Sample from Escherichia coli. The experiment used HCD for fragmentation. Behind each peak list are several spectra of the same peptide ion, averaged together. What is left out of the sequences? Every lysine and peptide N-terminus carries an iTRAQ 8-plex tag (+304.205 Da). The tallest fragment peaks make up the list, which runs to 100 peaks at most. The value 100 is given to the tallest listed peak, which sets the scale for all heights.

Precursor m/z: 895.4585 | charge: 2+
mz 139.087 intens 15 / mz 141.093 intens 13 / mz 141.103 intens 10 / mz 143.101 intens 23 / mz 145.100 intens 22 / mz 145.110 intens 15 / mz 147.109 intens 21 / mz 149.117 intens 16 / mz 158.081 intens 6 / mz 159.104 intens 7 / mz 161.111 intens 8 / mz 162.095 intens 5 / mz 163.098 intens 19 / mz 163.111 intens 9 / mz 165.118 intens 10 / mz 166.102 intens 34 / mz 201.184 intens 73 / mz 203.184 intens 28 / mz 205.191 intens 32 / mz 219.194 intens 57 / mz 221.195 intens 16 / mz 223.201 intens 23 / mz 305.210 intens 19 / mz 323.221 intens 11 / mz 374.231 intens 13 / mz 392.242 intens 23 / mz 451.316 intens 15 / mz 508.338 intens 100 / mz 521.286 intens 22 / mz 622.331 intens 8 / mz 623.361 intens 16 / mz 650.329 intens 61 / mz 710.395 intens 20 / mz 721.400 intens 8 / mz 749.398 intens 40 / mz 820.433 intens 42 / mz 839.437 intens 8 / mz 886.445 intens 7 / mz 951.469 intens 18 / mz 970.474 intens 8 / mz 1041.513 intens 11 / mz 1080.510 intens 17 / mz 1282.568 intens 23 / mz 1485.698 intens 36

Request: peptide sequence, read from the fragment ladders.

The precursor appears at m/z 895.4585 with charge 2+; its neutral mass is 1788.902 Da.

y-ion series, C-terminus onward, starting at 19.018 (water plus a proton):
y1 451.316: +432.298 = K(+304.21)
y2 508.338: +57.022 = G
y3 623.361: +115.023 = tentatively D
y4 710.395: +87.034 = S
y5 839.437: +129.042 = E
y6 970.474: +131.037 = M
y7 1041.513: +71.039 = A
Gap from the last y ion to MH+: 748.40 = unidentified residues

b ions: N-terminus first, starting mass one proton (1.007):
b1 392.242: +391.235 = S with the terminal +304.21
b2 521.286: +129.044 = E
b3 650.329: +129.043 = E
b4 749.398: +99.069 = V
b5 820.433: +71.035 = A
b6 951.469: +131.036 = M
b7 1080.510: +129.041 = E
b9 1282.568: +202.058 = a gap consistent with A + M, or C + V, or D + S
The last b ion falls 489.33 short of MH+ minus water, which corresponds to a gap consistent with G + K(+304.21)

Sequence with mass gaps: SEEVAMES<115.023>GK.

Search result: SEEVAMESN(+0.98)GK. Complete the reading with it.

Gap 115.023 -> N(+0.98) (115.027)
The whole peptide comes to 1788.903 Da, against 1788.902 measured.

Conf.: 99%
Peaks accounted for: 305.21: cleaved tag; 392.24: b1; 451.32: y1; 508.34: y2; 521.29: b2; 622.33: a3; 623.36: y3; 650.33: b3; 710.40: y4; 721.40: a4; 749.40: b4; 820.43: b5; 839.44: y5; 886.45: precursor-H2O++; 951.47: b6; 970.47: y6; 1041.51: y7; 1080.51: b7; 1282.57: b9